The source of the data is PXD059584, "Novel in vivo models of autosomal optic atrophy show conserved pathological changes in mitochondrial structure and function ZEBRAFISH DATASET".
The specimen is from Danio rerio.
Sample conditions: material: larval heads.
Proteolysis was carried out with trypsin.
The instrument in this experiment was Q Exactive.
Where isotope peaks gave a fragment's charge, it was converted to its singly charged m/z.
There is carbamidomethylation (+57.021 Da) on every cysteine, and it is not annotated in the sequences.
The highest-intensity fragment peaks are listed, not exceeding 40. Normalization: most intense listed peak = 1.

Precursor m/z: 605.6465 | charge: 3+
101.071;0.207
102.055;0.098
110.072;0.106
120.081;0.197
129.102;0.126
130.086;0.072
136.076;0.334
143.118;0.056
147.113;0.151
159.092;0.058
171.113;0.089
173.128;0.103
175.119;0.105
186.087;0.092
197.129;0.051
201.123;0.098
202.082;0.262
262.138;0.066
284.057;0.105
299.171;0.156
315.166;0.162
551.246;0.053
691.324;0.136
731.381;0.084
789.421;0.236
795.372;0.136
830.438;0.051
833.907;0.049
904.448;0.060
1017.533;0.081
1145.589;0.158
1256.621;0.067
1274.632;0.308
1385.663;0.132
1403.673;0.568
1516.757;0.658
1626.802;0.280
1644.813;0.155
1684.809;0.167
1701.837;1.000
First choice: IGQLEEQLDVETRER [99%]
Mods: none | Elemental formula: C75H127N23O29 | Monoisotopic mass: 1813.9170 Da | Precursor error: +0.4 ppm | Explained intensity: 66% | Cleavages seen: 10 of 14 | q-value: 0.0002 | Precursor neutral mass: 1813.918 Da | Order not fixed by the main ion series: V10-E14
Annotation:
175.119 y1
789.421 y6
904.448 y7
1017.533 y8
1145.589 y9
1274.632 y10
1403.673 y11
1516.757 y12
1644.813 y13
1701.837 y14
171.113 b2
299.171 b3
1256.621 y10-H2O
1385.663 y11-H2O
1626.802 y13-H2O
1684.809 y14-NH3
143.118 a2
186.087 internal-GQ
101.071 immonium Q
102.055 immonium E